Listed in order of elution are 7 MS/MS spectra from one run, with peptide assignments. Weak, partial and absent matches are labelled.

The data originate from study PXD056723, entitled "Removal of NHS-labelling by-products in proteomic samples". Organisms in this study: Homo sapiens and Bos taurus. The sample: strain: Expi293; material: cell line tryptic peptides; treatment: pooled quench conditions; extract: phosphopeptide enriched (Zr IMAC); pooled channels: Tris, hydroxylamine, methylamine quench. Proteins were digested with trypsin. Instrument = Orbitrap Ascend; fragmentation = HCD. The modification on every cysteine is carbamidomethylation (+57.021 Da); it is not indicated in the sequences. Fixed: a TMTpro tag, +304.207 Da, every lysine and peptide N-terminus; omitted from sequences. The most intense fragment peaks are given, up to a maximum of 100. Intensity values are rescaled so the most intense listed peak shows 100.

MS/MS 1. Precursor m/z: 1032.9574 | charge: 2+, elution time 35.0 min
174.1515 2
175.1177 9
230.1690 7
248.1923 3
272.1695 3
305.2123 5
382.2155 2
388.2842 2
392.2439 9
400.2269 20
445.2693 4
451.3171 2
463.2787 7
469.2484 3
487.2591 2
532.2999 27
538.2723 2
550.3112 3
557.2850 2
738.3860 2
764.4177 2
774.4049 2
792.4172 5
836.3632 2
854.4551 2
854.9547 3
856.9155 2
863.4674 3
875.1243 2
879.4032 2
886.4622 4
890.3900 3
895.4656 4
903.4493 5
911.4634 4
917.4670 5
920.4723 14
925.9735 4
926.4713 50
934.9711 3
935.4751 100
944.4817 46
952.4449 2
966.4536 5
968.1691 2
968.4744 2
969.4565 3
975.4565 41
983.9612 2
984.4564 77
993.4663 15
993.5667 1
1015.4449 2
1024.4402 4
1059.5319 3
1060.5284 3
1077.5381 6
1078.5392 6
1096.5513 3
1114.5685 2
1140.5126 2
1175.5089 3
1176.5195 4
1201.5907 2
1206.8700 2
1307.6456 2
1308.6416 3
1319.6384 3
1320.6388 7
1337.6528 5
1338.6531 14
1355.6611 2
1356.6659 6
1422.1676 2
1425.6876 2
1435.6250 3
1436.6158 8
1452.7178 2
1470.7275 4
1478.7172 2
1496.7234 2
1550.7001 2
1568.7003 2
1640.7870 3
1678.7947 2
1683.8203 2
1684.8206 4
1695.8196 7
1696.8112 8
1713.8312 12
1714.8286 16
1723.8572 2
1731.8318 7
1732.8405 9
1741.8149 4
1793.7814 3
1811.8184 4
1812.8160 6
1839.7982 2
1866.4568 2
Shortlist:
  SAS[+79.9663]PYPS[+79.9663]HSLSSPQR - 0.98
Formula: C76[13C]7H132N22[15N]2O33P2 | Organism: Homo sapiens | Neutral mass: 2063.900 Da
What each peak is:
ion	m/z
y1	175.1177
tag ion	305.2123
y3-18	382.2155
b1	392.2439
y3	400.2269
b2-18	445.2693
b2	463.2787
y4-18	469.2484
y4	487.2591
b3-98	532.2999
y7	774.4049
b5-98	792.4172
b5	890.3900
y8	911.4634
p-98^2	983.9612
p-17^2	1024.4402
y10-98	1077.5381
y10-98+i	1078.5392
y10	1175.5089
y10+i	1176.5195
y12-98	1337.6528
y12	1435.6250

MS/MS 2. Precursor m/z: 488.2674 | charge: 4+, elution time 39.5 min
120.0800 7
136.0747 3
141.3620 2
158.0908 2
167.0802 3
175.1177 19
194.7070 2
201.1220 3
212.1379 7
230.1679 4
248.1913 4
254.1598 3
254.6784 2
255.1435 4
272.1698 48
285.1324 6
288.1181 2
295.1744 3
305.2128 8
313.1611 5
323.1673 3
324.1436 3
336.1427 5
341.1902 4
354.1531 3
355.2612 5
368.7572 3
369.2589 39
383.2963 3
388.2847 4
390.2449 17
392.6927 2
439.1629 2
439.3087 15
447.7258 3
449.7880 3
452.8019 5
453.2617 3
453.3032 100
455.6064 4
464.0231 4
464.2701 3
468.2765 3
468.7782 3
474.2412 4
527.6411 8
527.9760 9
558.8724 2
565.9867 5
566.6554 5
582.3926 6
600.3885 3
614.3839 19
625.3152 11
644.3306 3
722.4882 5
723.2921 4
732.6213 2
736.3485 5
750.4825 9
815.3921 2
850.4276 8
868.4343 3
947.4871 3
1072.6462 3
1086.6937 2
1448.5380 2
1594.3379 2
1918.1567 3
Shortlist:
  KPAPPQHFS[+79.9663]PR - 0.99
Formula: C74[13C]14H139N20[15N]4O23P | Organism: Homo sapiens | Neutral mass: 1949.040 Da
What each peak is:
ion	m/z
F immonium	120.0800
y1-17	158.0908
y1	175.1177
y2-18	254.1598
y2-17	255.1435
y2	272.1698
int(HF)	285.1324
tag ion	305.2128
y5-98^2	313.1611
int(PPQ)	323.1673
y3-98	341.1902
b1^2	369.2589
y3	439.1629
b3^2	453.3032
b7^3	455.6064
y8-98^2	474.2412
b6^2	614.3839
y5-98	625.3152
y5	723.2921
y7-98	850.4276

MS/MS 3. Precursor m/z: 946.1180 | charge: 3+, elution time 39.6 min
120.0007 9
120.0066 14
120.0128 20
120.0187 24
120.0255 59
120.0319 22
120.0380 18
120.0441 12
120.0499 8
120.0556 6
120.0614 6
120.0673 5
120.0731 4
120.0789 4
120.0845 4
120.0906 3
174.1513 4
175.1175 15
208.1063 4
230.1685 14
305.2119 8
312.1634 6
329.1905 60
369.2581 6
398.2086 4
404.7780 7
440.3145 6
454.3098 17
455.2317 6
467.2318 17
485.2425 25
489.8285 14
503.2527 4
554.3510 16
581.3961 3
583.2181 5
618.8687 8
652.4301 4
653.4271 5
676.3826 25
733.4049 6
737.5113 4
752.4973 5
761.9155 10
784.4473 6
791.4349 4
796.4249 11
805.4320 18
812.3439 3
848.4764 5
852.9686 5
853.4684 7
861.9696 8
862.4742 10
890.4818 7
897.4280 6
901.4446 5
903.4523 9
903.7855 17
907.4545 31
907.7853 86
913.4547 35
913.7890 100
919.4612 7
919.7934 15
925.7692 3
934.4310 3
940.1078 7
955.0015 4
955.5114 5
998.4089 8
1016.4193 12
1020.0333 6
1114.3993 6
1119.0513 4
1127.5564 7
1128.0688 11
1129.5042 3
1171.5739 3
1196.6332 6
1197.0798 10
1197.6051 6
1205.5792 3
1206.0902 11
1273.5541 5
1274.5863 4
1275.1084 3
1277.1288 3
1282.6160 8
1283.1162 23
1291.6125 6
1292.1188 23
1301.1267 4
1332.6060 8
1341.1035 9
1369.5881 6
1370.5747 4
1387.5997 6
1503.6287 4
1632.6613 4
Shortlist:
  KAVAEEDNGSIGEETDSS[+79.9663]PGR - 0.95
  KAVAEEDNGSIGEETDS[+79.9663]SPGR - 0.05
Too few site-determining ions to place the modification firmly.
Formula: C101[13C]14H189N28[15N]4O48P | Organism: Homo sapiens | Neutral mass: 2835.332 Da
What each peak is for the leading candidate:
ion	m/z
y1	175.1175
tag ion	305.2119
y3-17	312.1634
y3	329.1905
b1^2	369.2581
y4-98	398.2086
b2^2	404.7780
b3^2	454.3098
y5-98	485.2425
b4^2	489.8285
b5^2	554.3510
y5	583.2181
b6^2	618.8687
b7^2	676.3826
b8^2	733.4049
b1	737.5113
b9^2	761.9155
b10-18^2	796.4249
b10^2	805.4320
b11-18^2	852.9686
b11-18^2+i	853.4684
b11^2	861.9696
b11^2+i	862.4742
b12^2	890.4818
p-98^3	913.4547
p-98^3+i	913.7890
p-18^3	940.1078
b13^2	955.0015
b13^2+i	955.5114
y10-98	1016.4193
y10	1114.3993
b16-17^2	1119.0513
b16^2	1127.5564
y11-98	1129.5042
b18-98^2	1205.5792
y13-98	1273.5541
b20-98^2	1282.6160
y14-98	1387.5997

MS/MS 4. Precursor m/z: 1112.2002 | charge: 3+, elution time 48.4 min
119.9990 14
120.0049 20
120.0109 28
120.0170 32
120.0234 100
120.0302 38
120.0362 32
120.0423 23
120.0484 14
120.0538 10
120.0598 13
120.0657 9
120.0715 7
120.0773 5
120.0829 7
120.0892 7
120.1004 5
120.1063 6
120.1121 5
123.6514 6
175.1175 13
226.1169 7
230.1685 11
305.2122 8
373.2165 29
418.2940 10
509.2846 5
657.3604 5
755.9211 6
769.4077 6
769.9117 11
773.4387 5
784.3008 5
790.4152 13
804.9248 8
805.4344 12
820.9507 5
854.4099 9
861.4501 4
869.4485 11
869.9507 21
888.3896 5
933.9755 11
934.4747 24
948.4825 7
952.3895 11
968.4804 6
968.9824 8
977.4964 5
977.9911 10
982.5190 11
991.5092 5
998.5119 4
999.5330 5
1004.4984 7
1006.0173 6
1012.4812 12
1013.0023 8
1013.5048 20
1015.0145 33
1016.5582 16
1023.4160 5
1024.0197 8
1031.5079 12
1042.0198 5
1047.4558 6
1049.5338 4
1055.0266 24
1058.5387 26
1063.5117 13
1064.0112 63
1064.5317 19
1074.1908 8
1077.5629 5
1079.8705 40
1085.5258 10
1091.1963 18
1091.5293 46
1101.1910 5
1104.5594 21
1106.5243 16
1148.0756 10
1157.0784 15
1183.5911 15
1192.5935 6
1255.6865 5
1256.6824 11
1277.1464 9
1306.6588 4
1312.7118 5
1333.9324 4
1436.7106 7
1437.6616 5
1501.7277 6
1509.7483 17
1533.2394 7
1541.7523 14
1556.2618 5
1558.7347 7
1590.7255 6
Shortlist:
  ISREPEPAAGPQAEESATVSAPAPM[+15.9949]S[+79.9663]PTR - 0.99
Formula: C131[13C]7H226N37[15N]2O52PS | Organism: Homo sapiens | Neutral mass: 3333.579 Da
What each peak is:
ion	m/z
y1	175.1175
int(AGP)	226.1169
tag ion	305.2122
y3	373.2165
b1	418.2940
b12^2	769.4077
b12^2+i	769.9117
b4-17	773.4387
y6	784.3008
b13^2	804.9248
y8-98	854.4099
b14^2	869.4485
b14^2+i	869.9507
y8-64	888.3896
b15^2	933.9755
b15^2+i	934.4747
y8	952.3895
b16-18^2	968.4804
b16-17^2	968.9824
b16^2	977.4964
b16^2+i	977.9911
b6-17	999.5330
b17-17^2	1004.4984
y10-98	1012.4812
b17^2	1013.0023
b17^2+i	1013.5048
b6	1016.5582
y9	1023.4160
b18-17^2	1055.0266
b18^2	1063.5117
b19-17^2	1104.5594
p-17^3	1106.5243
b20-17^2	1148.0756
b21-17^2	1183.5911
b9	1255.6865
b10	1312.7118

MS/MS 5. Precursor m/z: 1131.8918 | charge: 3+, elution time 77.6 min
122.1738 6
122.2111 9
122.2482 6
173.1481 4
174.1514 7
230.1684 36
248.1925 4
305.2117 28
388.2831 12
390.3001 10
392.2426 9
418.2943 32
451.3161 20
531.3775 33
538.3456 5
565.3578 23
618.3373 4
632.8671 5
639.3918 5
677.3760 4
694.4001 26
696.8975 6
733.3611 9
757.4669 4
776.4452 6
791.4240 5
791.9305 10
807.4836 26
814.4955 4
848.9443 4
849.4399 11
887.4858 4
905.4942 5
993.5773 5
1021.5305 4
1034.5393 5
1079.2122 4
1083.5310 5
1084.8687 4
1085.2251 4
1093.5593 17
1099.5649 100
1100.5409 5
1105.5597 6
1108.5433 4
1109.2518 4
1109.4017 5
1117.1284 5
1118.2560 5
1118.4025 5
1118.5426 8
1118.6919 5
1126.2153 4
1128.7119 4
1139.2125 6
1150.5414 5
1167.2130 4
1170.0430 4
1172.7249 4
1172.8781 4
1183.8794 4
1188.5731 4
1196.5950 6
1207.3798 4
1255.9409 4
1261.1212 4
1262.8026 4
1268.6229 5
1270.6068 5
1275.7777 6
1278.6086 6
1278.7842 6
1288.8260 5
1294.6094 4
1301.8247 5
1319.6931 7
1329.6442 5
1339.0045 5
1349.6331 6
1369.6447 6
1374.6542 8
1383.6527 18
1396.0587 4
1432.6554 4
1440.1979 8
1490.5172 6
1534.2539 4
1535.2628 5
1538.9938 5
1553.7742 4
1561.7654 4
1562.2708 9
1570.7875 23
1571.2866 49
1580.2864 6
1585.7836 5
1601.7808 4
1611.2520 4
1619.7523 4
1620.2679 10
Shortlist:
  LLPEGEET[+79.9663]LESDDEKDEHTSK - 0.70
  LLPEGEETLES[+79.9663]DDEKDEHTSK - 0.30
Too few site-determining ions to place the modification firmly.
Organism: Homo sapiens | Neutral mass: 3392.654 Da
What each peak is for the leading candidate:
ion	m/z
tag ion	305.2117
a1	390.3001
b1	418.2943
y1	451.3161
b2	531.3775
y2	538.3456
y3	639.3918
b4	757.4669
y4	776.4452
y8^2	791.4240
b5	814.4955
y9^2	848.9443
y5-18	887.4858
y5	905.4942
p-17^3	1126.2153

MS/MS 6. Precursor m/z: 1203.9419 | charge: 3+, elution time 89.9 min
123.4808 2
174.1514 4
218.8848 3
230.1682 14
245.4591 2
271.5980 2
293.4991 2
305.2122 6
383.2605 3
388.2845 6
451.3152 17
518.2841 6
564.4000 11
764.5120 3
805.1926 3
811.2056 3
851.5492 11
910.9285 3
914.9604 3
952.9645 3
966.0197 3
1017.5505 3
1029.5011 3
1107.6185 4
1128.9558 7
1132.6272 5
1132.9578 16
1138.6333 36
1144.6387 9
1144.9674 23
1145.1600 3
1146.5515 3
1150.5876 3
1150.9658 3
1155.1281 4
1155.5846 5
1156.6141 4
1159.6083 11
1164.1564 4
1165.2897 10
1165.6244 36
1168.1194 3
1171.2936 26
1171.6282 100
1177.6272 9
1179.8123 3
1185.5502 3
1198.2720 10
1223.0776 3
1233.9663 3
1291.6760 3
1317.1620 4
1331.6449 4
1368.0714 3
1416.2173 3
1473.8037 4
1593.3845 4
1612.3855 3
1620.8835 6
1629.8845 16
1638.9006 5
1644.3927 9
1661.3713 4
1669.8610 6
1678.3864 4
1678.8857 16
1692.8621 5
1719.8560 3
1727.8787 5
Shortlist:
  SGS[+79.9663]LSGRSS[+79.9663]LKAEAENTSEVSTVLK - 0.20
  SGS[+79.9663]LSGRS[+79.9663]SLKAEAENTSEVSTVLK - 0.20
  S[+79.9663]GSLSGRSS[+79.9663]LKAEAENTSEVSTVLK - 0.20
  S[+79.9663]GSLSGRS[+79.9663]SLKAEAENTSEVSTVLK - 0.15
Too few site-determining ions to place the modification firmly.
Neutral mass: 3608.804 Da
What each peak is for the leading candidate:
ion	m/z
tag ion	305.2122
y1	451.3152
b3-98	518.2841
y2	564.4000
y4	764.5120
y5	851.5492
b11^2	914.9604
b13-98^2	966.0197
b7	1029.5011
y15^2	1107.6185
y16^2	1164.1564
p-98^3	1171.2936
p-98^3+i	1171.6282
b9-98	1185.5502
p-17^3	1198.2720
y13-18	1692.8621

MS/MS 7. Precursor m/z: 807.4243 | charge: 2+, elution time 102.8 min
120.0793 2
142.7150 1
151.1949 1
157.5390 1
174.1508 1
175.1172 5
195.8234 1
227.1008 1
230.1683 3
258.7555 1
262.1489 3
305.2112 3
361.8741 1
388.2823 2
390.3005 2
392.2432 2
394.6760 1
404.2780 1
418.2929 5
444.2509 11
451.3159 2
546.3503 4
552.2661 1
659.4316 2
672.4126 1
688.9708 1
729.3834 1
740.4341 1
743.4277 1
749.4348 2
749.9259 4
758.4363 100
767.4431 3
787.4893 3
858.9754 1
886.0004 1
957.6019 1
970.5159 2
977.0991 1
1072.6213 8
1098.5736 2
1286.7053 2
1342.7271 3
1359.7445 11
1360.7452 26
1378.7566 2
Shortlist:
  LQLQGLDLS[+79.9663]SR - 0.95
  LQLQGLDLSS[+79.9663]R - 0.05
Too few site-determining ions to place the modification firmly.
Formula: C60[13C]7H118N17[15N]2O24P | Neutral mass: 1612.834 Da
What each peak is for the leading candidate:
ion	m/z
y1	175.1172
y2	262.1489
tag ion	305.2112
a1	390.3005
b1	418.2929
y4-98	444.2509
b2	546.3503
b3	659.4316
y7-98	729.3834
p-98^2	758.4363
b4	787.4893
b6	957.6019
y9-98	970.5159
b7	1072.6213
y10-98	1098.5736